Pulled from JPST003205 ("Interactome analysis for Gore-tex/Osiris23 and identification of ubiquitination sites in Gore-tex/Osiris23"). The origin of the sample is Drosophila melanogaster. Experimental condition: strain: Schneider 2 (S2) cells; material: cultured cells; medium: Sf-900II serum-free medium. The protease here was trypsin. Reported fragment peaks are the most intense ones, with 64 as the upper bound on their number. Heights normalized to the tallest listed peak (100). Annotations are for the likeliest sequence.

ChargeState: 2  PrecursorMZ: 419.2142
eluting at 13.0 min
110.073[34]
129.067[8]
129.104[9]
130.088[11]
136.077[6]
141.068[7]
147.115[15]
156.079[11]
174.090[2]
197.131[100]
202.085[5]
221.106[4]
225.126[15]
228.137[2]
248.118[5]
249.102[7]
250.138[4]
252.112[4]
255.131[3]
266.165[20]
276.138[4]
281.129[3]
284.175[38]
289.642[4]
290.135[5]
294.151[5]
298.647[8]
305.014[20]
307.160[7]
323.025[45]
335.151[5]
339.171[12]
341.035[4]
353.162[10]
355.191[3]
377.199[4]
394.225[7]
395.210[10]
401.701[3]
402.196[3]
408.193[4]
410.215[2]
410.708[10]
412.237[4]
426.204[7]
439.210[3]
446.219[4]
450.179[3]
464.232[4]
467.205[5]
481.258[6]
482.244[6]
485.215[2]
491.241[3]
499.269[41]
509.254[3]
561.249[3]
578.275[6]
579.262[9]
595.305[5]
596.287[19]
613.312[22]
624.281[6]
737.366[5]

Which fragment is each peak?
147.115 is y1; 284.175 is y2; 412.237 is y3; 499.269 is y4; 250.138 is y4(2+); 613.312 is y5; 307.160 is y5(2+); 225.126 is b2; 339.171 is b3; 426.204 is b4; 129.104 is y1-H2O; 130.088 is y1-NH3; 266.165 is y2-H2O; 394.225 is y3-H2O; 395.210 is y3-NH3; 481.258 is y4-H2O; 482.244 is y4-NH3; 595.305 is y5-H2O; 596.287 is y5-NH3; 298.647 is y5-NH3(2+); 355.191 is y6-NH3(2+); 408.193 is b4-H2O; 197.131 is a2; 410.215 is prec-H2O(2+); 410.708 is prec-NH3(2+); 174.090 is internal-NS-CO; 202.085 is internal-NS; 228.137 is internal-LN; 335.151 is internal-SQH-H2O; 353.162 is internal-SQH; 467.205 is internal-NSQH; 110.073 is immonium H

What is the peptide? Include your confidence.
[-17.0265]-QLNSQHK
Probability: 0.99

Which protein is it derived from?
LD29322p (Dmel\CG8507, Q9VH64), residues 100 to 106.

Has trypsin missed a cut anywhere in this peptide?
There are none.

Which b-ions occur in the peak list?
b2, b3 and b4.